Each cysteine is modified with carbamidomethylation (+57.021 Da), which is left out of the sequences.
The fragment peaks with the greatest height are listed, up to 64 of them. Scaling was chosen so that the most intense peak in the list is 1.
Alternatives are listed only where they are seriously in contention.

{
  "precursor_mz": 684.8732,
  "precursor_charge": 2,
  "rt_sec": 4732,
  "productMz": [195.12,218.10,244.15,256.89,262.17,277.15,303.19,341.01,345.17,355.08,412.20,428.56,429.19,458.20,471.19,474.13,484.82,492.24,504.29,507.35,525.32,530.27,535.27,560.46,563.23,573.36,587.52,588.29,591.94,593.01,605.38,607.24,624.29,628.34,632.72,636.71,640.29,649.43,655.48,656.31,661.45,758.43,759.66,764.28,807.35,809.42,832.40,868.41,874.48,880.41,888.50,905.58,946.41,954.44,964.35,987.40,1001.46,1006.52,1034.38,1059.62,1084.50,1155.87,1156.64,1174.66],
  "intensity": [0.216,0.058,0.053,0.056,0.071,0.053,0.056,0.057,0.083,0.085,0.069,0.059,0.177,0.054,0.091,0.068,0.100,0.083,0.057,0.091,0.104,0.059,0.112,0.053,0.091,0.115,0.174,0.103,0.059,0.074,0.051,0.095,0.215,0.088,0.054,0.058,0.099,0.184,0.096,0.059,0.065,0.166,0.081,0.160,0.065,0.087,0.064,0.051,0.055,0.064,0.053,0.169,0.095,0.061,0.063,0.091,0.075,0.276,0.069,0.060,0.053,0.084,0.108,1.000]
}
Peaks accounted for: 758.43 is y7 | 905.58 is y8 | 1006.52 is y9 | 1174.66 is y11 | 195.12 is b2 | 888.50 is y8-NH3 | 1059.62 is y10-H2O | 1156.64 is y11-H2O | 345.17 is b4-H2O
Top hit: GHPATFSPSQVIK - 90%
PTMs: none
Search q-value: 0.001
Observed mass: 1367.732 Da
Stretches of unproven order: G1-H2, P3-A4, S7-K13

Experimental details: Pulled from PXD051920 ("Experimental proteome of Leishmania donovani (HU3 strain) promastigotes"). Species sampled: Leishmania donovani. The sample: strain: HU3; material: promastigote cells; time: mid-logarithmic growth phase; medium: RPMI with 10% fetal bovine serum and hemin. The peptides result from digestion with trypsin. Note that the instrument was LTQ Orbitrap Velos. Fragment m/z values are accurate only to about 0.5.